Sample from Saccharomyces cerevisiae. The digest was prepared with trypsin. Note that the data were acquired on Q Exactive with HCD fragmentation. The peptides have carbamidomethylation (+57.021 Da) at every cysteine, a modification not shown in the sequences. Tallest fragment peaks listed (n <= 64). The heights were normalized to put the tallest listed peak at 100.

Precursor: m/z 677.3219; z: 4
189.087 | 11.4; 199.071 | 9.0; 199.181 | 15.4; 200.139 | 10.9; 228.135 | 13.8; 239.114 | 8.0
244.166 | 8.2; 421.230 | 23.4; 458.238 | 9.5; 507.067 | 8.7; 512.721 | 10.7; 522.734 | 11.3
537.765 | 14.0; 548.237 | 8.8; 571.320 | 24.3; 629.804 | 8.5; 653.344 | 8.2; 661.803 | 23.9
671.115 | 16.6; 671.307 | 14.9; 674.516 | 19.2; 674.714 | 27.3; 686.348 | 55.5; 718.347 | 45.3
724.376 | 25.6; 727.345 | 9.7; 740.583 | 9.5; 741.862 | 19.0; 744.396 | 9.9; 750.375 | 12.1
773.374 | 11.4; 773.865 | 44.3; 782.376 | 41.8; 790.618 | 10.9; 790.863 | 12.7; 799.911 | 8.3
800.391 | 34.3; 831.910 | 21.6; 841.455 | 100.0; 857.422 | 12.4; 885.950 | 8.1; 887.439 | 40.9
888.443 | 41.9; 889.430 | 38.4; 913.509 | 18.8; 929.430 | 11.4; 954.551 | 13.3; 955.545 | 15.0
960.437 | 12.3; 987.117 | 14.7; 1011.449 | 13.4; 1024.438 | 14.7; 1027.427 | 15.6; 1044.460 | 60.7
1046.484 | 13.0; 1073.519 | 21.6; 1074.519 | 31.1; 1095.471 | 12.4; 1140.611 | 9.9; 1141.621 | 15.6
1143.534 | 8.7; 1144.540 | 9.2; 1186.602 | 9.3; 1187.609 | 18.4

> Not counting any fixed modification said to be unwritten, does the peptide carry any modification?
Yes. Reportable: oxidation on M21.

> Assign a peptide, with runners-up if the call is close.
{"VRDSLDNEDVQLNLAHCYLEM[Oxidation]R": "near certain"}

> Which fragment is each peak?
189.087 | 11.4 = none; 199.071 | 9.0 = none; 199.181 | 15.4 = none; 200.139 | 10.9 = internal-VQ-CO; 228.135 | 13.8 = internal-VQ; 239.114 | 8.0 = none
244.166 | 8.2 = none; 421.230 | 23.4 = none; 458.238 | 9.5 = b4; 507.067 | 8.7 = none; 512.721 | 10.7 = y7++; 522.734 | 11.3 = b9++
537.765 | 14.0 = none; 548.237 | 8.8 = y8++; 571.320 | 24.3 = b5; 629.804 | 8.5 = y10-CH4SO++; 653.344 | 8.2 = none; 661.803 | 23.9 = y10++
671.115 | 16.6 = none; 671.307 | 14.9 = none; 674.516 | 19.2 = none; 674.714 | 27.3 = none; 686.348 | 55.5 = b6; 718.347 | 45.3 = y11++
724.376 | 25.6 = none; 727.345 | 9.7 = y5; 740.583 | 9.5 = none; 741.862 | 19.0 = none; 744.396 | 9.9 = none; 750.375 | 12.1 = y12-CH4SO++
773.374 | 11.4 = y12-H2O++; 773.865 | 44.3 = y12-NH3++; 782.376 | 41.8 = y12++; 790.618 | 10.9 = none; 790.863 | 12.7 = none; 799.911 | 8.3 = y13-CH4SO++
800.391 | 34.3 = b7; 831.910 | 21.6 = y13++; 841.455 | 100.0 = none; 857.422 | 12.4 = y14-CH4SO++; 885.950 | 8.1 = none; 887.439 | 40.9 = none
888.443 | 41.9 = none; 889.430 | 38.4 = y14++; 913.509 | 18.8 = none; 929.430 | 11.4 = b8; 954.551 | 13.3 = none; 955.545 | 15.0 = none
960.437 | 12.3 = y7-CH4SO; 987.117 | 14.7 = none; 1011.449 | 13.4 = none; 1024.438 | 14.7 = y7; 1027.427 | 15.6 = b9-NH3; 1044.460 | 60.7 = b9
1046.484 | 13.0 = none; 1073.519 | 21.6 = none; 1074.519 | 31.1 = none; 1095.471 | 12.4 = y8; 1140.611 | 9.9 = none; 1141.621 | 15.6 = none
1143.534 | 8.7 = b10; 1144.540 | 9.2 = b10 13C; 1186.602 | 9.3 = none; 1187.609 | 18.4 = none